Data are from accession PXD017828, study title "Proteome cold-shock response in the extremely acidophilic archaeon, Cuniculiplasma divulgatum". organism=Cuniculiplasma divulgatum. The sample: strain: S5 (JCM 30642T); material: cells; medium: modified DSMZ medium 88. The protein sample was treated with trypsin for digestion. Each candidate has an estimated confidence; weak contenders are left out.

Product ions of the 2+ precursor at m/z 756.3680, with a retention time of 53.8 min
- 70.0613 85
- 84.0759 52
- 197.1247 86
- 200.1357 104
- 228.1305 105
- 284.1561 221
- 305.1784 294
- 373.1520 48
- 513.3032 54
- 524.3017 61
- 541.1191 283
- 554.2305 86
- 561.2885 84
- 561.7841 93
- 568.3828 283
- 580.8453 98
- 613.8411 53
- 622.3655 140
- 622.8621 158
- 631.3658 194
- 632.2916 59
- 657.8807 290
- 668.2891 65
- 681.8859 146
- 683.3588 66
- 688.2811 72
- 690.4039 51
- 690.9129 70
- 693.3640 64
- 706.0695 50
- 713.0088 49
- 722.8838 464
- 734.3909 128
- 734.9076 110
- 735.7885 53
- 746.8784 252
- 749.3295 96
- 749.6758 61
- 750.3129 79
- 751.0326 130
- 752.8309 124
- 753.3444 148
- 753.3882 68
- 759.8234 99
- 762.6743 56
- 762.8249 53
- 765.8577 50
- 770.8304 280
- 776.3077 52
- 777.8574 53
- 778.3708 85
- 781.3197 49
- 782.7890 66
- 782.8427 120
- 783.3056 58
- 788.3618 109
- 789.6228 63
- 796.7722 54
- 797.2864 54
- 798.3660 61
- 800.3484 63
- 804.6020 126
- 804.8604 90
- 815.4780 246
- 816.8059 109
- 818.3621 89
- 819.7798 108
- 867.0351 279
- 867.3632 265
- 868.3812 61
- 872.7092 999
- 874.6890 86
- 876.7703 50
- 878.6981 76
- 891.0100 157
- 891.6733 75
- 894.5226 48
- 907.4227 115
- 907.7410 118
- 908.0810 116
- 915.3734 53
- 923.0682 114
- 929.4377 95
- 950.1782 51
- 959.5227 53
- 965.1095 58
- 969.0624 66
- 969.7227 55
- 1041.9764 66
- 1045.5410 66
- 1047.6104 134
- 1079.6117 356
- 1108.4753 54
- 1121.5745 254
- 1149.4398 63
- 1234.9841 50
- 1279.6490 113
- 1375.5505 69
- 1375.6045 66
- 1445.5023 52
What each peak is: 373.1520 = b4-H2O, 561.2885 = y9++, 631.3658 = y5, 1121.5745 = y9, 1279.6490 = y11
Ranking: {"TMSAPYETIEIEK": 0.90}
Modifications: none
Molecular formula: C66H106N14O24S
Explained intensity: 6%
Taxon: Cuniculiplasma divulgatum
Measured neutral mass: 1510.721 Da
Stretches of unproven order: T1-M2, S3-A4, P5-T8, I9-K13